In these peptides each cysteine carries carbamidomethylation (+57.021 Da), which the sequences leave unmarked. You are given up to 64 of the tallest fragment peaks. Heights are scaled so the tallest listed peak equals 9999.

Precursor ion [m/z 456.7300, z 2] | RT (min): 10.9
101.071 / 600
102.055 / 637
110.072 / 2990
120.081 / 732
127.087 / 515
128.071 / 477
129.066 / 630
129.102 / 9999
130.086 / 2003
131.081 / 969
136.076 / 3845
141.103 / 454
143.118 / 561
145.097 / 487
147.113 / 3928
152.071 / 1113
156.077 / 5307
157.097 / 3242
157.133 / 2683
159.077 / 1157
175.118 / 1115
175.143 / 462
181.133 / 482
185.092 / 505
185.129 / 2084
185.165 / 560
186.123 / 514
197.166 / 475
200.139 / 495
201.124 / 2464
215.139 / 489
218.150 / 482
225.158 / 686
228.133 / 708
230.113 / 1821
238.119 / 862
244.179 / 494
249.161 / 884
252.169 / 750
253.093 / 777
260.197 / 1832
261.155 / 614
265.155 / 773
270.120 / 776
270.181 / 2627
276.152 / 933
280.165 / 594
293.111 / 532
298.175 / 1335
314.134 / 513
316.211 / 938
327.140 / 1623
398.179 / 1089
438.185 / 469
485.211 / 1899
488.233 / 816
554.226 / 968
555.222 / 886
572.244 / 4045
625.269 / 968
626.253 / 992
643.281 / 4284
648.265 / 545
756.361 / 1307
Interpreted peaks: 101.07 (internal AG-CO), 110.07 (imm(H)), 129.07 (internal AG), 129.10 (a2), 131.08 (internal AS-CO), 156.08 (y1), 157.10 (b2), 157.13 (internal IA-CO), 159.08 (internal AS), 185.13 (internal IA), 252.17 (b3-H2O), 253.09 (y2-NH3), 270.12 (y2), 270.18 (b3), 327.14 (y3), 398.18 (y4), 485.21 (y5), 554.23 (y6-H2O), 572.24 (y6), 625.27 (y7-H2O), 626.25 (y7-NH3), 643.28 (y7), 756.36 (y8)
Leading candidate: GVIASSAGNH [99%]
PTMs: none; Precursor mass error: -0.7 ppm; Intensity explained: 57%; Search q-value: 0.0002; Observed mass: 911.445 Da

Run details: Enzymatic digestion was performed using trypsin. Spectra were recorded on Q Exactive HF using HCD fragmentation.